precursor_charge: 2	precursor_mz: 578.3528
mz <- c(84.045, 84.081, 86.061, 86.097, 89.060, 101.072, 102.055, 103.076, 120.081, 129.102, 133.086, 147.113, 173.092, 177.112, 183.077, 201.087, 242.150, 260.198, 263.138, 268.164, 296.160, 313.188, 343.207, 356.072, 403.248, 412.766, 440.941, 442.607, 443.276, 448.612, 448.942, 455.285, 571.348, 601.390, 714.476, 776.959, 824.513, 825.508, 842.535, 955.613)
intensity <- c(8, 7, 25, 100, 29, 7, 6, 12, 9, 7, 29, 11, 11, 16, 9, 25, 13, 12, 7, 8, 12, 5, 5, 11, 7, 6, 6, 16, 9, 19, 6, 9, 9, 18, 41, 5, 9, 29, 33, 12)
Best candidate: EAIQLLDILK
Probability correct: 98%
Mods: none
Chemical formula: C53H94N12O16
Mass error: -0.0 ppm
Explained intensity: 62%
Cleavages seen: 6 of 9
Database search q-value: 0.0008
Measured neutral mass: 1154.691 Da
Peak annotations: y1 at 147.113, y2 at 260.198, y5 at 601.390, y6 at 714.476, y7 at 842.535, y8 at 955.613, b2 at 201.087, y1-H2O at 129.102, y7-NH3 at 825.508, y7-H2O²⁺ at 412.766, b2-H2O at 183.077, b3-H2O at 296.160, a1 at 102.055, a2 at 173.092, int IQ at 242.150, int AIQ at 313.188, int LLDI at 455.285, immonium E-H2O at 84.045, immonium K-NH3 at 84.081, immonium L/I at 86.097, immonium Q at 101.072

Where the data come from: Digestion: trypsin. Mass spectrometer: Q Exactive Plus.